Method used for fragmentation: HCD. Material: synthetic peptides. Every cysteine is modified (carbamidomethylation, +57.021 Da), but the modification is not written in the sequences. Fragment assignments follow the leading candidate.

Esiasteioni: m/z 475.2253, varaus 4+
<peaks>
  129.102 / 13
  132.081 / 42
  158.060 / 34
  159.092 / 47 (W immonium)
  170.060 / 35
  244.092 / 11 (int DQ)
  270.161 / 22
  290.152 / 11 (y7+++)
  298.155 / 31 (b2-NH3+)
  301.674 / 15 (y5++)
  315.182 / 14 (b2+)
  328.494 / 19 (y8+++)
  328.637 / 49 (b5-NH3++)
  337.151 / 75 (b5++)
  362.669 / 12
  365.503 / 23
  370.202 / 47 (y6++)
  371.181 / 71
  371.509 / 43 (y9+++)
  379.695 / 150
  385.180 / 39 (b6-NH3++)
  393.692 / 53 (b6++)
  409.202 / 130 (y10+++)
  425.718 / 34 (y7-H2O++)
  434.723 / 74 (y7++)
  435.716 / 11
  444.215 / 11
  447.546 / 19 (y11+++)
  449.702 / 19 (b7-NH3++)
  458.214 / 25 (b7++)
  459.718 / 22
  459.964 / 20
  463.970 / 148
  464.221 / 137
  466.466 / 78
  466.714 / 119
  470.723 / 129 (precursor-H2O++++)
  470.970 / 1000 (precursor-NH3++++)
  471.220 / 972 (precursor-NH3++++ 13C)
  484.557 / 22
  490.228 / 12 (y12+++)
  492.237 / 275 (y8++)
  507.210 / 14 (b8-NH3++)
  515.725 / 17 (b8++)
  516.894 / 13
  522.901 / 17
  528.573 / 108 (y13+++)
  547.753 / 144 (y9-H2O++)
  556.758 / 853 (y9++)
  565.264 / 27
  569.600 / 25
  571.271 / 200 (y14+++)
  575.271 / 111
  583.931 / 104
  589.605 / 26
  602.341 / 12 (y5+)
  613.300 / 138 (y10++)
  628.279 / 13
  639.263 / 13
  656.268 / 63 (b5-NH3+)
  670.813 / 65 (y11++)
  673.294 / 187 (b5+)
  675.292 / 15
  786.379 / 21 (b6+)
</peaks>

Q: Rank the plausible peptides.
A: WKDQDIEDEHKNQGR - 99%

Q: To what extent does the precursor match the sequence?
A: Calc. m/z 475.2251, error +0.3 ppm.

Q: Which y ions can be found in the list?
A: y5, y6, y7, y8, y9, y10, y11, y12, y13 and y14.

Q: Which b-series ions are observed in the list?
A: b2, b5, b6, b7 and b8.

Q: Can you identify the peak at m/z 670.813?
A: Identity of m/z 670.813: y11++ - the last 11 residues (DIEDEHKNQGR), charge 2+.